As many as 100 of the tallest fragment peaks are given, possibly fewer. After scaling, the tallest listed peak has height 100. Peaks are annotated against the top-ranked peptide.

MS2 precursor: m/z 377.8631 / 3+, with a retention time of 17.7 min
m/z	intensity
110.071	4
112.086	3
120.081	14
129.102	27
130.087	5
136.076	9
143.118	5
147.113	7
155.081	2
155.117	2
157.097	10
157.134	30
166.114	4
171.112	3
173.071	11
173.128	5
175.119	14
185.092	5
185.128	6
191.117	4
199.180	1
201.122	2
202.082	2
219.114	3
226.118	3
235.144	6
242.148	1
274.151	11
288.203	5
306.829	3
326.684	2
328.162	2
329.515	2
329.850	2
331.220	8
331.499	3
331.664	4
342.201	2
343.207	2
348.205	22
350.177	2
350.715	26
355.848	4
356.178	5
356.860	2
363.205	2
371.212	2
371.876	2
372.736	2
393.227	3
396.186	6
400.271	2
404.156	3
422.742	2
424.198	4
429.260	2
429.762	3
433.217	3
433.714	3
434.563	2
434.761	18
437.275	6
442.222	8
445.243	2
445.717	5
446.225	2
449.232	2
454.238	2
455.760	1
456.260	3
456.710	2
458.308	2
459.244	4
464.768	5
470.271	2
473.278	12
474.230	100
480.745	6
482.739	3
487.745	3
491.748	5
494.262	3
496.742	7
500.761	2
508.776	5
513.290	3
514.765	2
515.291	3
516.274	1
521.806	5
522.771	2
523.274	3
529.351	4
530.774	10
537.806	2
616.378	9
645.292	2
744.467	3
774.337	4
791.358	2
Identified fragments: 175.119: y1; 331.220: y2; 166.114: y2^2+; 274.151: y4^2+; 331.664: y5^2+; 791.358: y6; 396.186: y6^2+; 445.717: y7^2+; 474.230: y8^2+; 530.774: y9^2+; 185.128: b2; 242.148: b3; 645.292: y5-NH3; 774.337: y6-NH3; 157.134: a2; 112.086: R-NH3 immonium
What it could be:
1) ALGVEDTDRR, probability 0.99
Formula: C45H78N16O18 | Calculated mass: 1130.5680 Da | Backbone bonds with an ion: 8 of 9 | Precursor neutral mass: 1130.567 Da | Residues whose order the peaks leave open: T7-D8

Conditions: Sample details: run type: standard. Fragmentation type: HCD. Material: synthetic peptides.